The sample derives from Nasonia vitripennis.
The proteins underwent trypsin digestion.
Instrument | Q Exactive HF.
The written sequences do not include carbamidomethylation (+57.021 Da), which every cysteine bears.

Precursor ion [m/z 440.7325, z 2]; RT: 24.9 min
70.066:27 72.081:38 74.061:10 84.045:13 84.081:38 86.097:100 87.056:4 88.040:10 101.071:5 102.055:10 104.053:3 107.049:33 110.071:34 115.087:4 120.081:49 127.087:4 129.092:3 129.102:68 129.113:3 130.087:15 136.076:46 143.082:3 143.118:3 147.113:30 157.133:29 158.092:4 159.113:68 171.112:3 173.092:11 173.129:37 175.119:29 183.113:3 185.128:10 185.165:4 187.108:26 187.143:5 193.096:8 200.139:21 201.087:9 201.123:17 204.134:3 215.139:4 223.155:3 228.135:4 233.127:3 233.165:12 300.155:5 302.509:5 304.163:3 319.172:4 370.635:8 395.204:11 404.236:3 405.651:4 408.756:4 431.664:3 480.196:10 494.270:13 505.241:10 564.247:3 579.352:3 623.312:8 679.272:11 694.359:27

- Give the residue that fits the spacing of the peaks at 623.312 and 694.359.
  Difference 71.047, in line with alanine (A) (residue mass 71.037).

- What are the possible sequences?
  SVAEVYGR
Confidence: 90%
Runners-up: n/a

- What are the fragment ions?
  V immonium 72.081 | E-H2O immonium 84.045 | E immonium 102.055 | R immonium 129.113 | Y immonium 136.076 | y1-NH3 158.092 | a2 159.113 | y1 175.119 | b2 187.108 | int. VAE 300.155 | y3 395.204 | y4 494.270 | y5 623.312 | y6 694.359

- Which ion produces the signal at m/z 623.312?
  The annotation at m/z 623.312 is y5, which stands for the last 5 residues (EVYGR), charge 1+.

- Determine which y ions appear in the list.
  y1, y3, y4, y5 and y6.

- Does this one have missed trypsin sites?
  No.

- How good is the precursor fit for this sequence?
  The calculated m/z is 440.7298, so the error is +6.1 ppm.